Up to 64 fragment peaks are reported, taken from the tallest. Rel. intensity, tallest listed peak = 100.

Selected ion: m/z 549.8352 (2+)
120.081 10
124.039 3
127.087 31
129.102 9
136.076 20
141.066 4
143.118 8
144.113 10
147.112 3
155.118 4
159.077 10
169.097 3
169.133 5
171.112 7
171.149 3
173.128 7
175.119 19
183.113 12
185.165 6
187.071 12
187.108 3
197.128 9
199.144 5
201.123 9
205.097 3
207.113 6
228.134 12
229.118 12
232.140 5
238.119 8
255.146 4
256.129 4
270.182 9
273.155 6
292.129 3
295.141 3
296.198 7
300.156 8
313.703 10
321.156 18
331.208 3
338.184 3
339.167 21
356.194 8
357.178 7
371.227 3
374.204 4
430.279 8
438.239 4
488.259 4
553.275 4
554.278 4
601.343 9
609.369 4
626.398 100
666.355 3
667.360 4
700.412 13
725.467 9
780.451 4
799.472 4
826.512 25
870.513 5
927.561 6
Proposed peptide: K[Carbamyl]TTVPVVVGR
Match confidence: 75%
Lower-ranked matches: [Carbamyl]-KTTVPVVVGR (15%)
The peaks do not settle the modification site.
Fragment annotation, assuming the first:
* 175.119 = y1
* 232.140 = y2
* 331.208 = y3
* 430.279 = y4
* 626.398 = y6
* 313.703 = y6++
* 725.467 = y7
* 826.512 = y8
* 927.561 = y9
* 273.155 = b2
* 374.204 = b3
* 609.369 = y6-NH3
* 255.146 = b2-H2O
* 256.129 = b2-NH3
* 356.194 = b3-H2O
* 357.178 = b3-NH3
* 144.113 = a1
* 296.198 = int VPV

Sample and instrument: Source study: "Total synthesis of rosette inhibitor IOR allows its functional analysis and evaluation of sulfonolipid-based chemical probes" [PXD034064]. Protease: trypsin.